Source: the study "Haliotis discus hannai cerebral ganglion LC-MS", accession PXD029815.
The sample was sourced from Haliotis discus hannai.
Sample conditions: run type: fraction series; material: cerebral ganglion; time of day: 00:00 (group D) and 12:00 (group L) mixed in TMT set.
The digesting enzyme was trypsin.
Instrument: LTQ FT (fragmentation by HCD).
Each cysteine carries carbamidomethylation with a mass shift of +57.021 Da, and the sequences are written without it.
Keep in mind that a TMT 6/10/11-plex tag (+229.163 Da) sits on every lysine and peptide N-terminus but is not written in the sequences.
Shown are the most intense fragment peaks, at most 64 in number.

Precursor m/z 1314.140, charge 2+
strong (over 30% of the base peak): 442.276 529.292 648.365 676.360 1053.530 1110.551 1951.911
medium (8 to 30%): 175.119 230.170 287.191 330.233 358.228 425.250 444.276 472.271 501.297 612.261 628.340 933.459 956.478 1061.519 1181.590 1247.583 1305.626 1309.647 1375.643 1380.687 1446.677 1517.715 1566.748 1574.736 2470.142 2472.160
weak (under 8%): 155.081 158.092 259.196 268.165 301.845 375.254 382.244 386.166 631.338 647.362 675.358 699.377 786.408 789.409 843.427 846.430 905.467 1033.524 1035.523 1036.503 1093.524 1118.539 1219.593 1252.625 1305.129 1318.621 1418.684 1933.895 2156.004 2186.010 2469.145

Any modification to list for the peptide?
Yes. To report: oxidation on P6 and oxidation on P18.

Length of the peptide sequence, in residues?
A total of 27 residues.

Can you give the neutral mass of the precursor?
The calculation (m/z − 1.00728) × 2 returns 2626.265 Da.

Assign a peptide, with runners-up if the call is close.
GANGFP(ox)GSQGEAGAAGPP(ox)GSAGEPGLR - highly likely, 90%

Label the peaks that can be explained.
155.081 GP internal
158.092 y1-NH3
175.119 y1
230.170 tag ion
259.196 a1
268.165 PGL internal
287.191 b1
330.233 a2
358.228 b2
386.166 P(ox)GSQ internal
425.250 y4-NH3
442.276 y4
444.276 a3
472.271 b3
501.297 a4
529.292 b4
628.340 y6
648.365 a5
676.360 b5
699.377 y7
786.408 y8
789.409 b6
843.427 y9
846.430 b7
905.467 a8
933.459 b8
956.478 y10
1033.524 a9
1035.523 y11-H2O
1036.503 y11-NH3
1053.530 y11
1061.519 b9
1093.524 y12-NH3
1110.551 y12
1118.539 b10
1181.590 y13
1219.593 a11
1247.583 b11
1252.625 y14
1305.129 precursor-H2O²⁺
1305.626 precursor-NH3²⁺
1309.647 y15
1318.621 b12
1375.643 b13
1380.687 y16
1418.684 a14
1446.677 b14
1517.715 b15
1566.748 y18
1574.736 b16
1933.895 y22-H2O
1951.911 y22
2156.004 y24